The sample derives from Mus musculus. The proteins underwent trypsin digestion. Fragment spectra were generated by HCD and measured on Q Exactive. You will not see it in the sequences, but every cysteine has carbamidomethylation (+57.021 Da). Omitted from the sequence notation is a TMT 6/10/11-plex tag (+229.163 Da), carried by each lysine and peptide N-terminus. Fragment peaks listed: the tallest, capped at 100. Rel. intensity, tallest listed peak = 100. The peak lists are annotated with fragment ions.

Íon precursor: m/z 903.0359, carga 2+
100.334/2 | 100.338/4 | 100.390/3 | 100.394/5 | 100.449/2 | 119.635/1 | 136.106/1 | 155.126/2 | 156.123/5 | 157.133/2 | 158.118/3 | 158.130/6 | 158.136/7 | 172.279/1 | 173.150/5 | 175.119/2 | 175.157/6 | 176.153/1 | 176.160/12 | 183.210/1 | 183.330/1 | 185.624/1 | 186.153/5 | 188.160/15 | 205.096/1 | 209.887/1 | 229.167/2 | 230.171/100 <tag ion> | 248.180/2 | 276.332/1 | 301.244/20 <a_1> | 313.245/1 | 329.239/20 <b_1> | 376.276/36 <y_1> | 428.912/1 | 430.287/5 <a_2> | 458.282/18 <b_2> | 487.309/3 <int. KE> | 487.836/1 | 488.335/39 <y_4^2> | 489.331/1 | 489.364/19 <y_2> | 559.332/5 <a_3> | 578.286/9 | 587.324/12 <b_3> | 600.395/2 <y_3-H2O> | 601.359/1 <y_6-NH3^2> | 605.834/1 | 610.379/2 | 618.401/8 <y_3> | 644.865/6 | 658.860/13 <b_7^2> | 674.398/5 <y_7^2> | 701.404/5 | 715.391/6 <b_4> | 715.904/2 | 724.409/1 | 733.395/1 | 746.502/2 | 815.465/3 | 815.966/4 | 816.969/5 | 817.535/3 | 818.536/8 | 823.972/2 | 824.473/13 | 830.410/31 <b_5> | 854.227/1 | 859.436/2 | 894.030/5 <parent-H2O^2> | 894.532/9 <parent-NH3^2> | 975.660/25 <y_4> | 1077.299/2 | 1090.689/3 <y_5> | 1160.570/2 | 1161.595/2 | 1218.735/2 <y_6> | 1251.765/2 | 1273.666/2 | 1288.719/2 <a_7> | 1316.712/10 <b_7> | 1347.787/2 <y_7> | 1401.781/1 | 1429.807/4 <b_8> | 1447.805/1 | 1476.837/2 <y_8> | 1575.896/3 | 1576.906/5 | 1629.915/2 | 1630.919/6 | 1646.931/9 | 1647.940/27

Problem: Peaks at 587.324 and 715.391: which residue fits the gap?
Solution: The spacing comes out at 128.067. That corresponds to glutamine (Q), residue mass 128.059.

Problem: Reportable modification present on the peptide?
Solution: No, none.

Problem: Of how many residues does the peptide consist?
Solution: Length: 9 residues.

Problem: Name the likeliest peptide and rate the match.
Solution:
1) VEEQDKEIK (confidence 99%)

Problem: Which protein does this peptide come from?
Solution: Collagen alpha-1(XIV) chain (Col14a1, Q80X19), residues 339 to 347.

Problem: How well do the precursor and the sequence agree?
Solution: The calculated m/z comes out at 903.0348, for an error of +1.2 ppm.

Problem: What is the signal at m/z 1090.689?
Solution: The signal at m/z 1090.689 corresponds to y_5, namely the last 5 residues (DKEIK), charge 1+.